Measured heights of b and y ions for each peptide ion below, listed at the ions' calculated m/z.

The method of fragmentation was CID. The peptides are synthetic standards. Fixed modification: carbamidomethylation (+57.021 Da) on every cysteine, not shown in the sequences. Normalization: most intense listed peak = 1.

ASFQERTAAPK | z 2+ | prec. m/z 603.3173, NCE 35
(244.166 0.310) y2
(315.203 0.060) y3
(386.240 0.020) y4
(450.749 0.030) y8++
(487.287 0.030) y5
(524.283 0.160) y9++
(530.265 0.020) b10++
(563.246 0.020) b5
(567.799 0.090) y10++
(643.389 0.110) y6
(719.347 0.030) b6
(772.431 0.070) y7
(820.395 0.020) b7
(891.432 0.160) b8
(900.490 0.050) y8
(962.469 1.000) b9
(1047.558 0.020) y9

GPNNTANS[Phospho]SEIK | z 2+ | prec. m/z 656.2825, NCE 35
(260.197 0.490) y2
(269.124 0.090) b3
(383.167 0.290) b4
(389.239 0.120) y3
(414.679 0.030) y7++
(465.202 0.030) y8++
(476.271 0.050) y4
(484.215 0.290) b5
(522.224 0.110) y9++
(555.252 0.750) b6
(579.245 0.200) y10++
(627.772 0.270) y11++
(643.270 0.300) y5
(669.295 0.160) b7
(757.313 0.540) y6
(828.350 1.000) y7
(836.293 0.010) b8
(929.398 0.540) y8
(1043.441 0.250) y9
(1052.368 0.190) b10
(1157.483 0.100) y10
(1165.452 0.780) b11

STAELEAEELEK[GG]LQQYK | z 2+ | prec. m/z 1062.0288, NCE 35
(310.176 0.080) y2
(389.167 0.040) b4
(438.235 0.230) y3
(502.251 0.070) b5
(566.293 0.500) y4
(631.293 0.130) b6
(646.846 0.010) y9++
(679.377 0.710) y5
(702.330 0.130) b7
(711.367 0.010) y10++
(722.844 0.010) b12++
(746.886 0.040) y11++
(779.386 0.010) b13++
(811.407 0.100) y12++
(831.373 0.180) b8
(843.415 0.030) b14++
(867.949 0.210) y13++
(907.444 0.090) b15++
(921.515 1.000) y6
(932.470 0.140) y14++
(960.416 0.330) b9
(967.989 0.220) y15++
(988.976 0.170) b16++
(1018.513 0.050) y16++
(1050.558 0.590) y7
(1073.500 0.190) b10
(1163.642 0.610) y8
(1202.542 0.280) b11
(1292.684 0.650) y9
(1421.727 0.520) y10
(1444.680 0.260) b12
(1492.764 0.580) y11
(1557.764 0.360) b13
(1621.807 0.330) y12
(1685.823 0.240) b14
(1734.891 0.060) y13
(1813.881 0.210) b15
(1863.933 0.020) y14
(1976.945 0.060) b16

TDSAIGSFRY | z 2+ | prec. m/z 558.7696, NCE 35
(182.081 0.090) y1
(217.082 0.080) b2
(304.114 0.040) b3
(338.182 0.050) y2
(371.698 0.020) y6++
(375.151 0.120) b4
(450.732 0.050) y8++
(468.233 0.200) b9++
(485.251 0.110) y3
(488.235 0.350) b5
(545.257 0.050) b6
(572.283 0.150) y4
(629.304 1.000) y5
(632.289 0.030) b7
(742.388 0.290) y6
(779.357 0.010) b8
(813.425 0.060) y7
(900.457 0.170) y8
(935.458 0.200) b9

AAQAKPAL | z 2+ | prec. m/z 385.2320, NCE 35
(132.102 0.040) y1
(143.081 0.090) b2
(271.140 0.140) b3
(300.192 0.070) y3
(314.195 1.000) y6++
(319.685 0.020) b7++
(342.177 0.110) b4
(349.713 0.080) y7++
(428.287 0.100) y4
(470.272 0.030) b5
(499.324 0.430) y5
(627.382 0.210) y6
(638.362 0.080) b7

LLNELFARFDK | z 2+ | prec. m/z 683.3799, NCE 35
(227.175 0.070) b2
(262.140 0.050) y2
(341.218 0.080) b3
(409.208 0.120) y3
(448.753 0.040) y7++
(470.261 0.200) b4
(479.279 0.010) b8++
(513.274 0.040) y8++
(552.814 0.060) b9++
(565.309 0.220) y4
(570.296 1.000) y9++
(583.345 0.080) b5
(610.327 0.040) b10++
(626.838 0.390) y10++
(636.346 0.390) y5
(730.413 0.030) b6
(783.415 0.850) y6
(801.451 0.020) b7
(896.499 0.560) y7
(957.552 0.220) b8
(1025.542 0.200) y8
(1104.620 0.150) b9
(1139.584 0.360) y9
(1219.647 0.400) b10

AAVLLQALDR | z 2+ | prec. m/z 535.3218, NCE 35
(175.119 0.080) y1
(242.150 0.300) b3
(290.146 0.560) y2
(355.234 0.370) b4
(358.208 0.020) y6++
(403.230 0.330) y3
(414.751 0.070) y7++
(464.285 0.620) y8++
(468.318 0.660) b5
(474.267 0.560) y4
(499.803 0.070) y9++
(596.377 0.320) b6
(602.326 1.000) y5
(667.414 0.270) b7
(715.410 0.890) y6
(780.498 0.520) b8
(828.494 0.520) y7
(895.525 0.100) b9
(927.562 0.090) y8

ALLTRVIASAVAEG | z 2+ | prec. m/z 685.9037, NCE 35
(205.082 0.020) y2
(276.119 0.130) y3
(375.187 0.080) y4
(399.260 0.010) b4
(446.225 0.060) y5
(498.814 0.090) b10++
(533.257 0.170) y6
(537.301 0.010) y11++
(548.348 0.400) b11++
(555.361 0.040) b5
(583.866 0.490) b12++
(593.843 0.070) y12++
(604.294 0.210) y7
(648.388 1.000) b13++
(650.385 0.060) y13++
(654.430 0.120) b6
(717.378 0.040) y8
(767.514 0.340) b7
(816.446 0.010) y9
(838.551 0.370) b8
(925.583 0.190) b9
(996.620 0.280) b10
(1095.688 0.460) b11
(1166.726 0.190) b12

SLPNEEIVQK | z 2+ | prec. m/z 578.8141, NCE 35
(201.123 0.020) b2
(374.240 0.010) y3
(478.756 1.000) y8++
(956.505 0.110) y8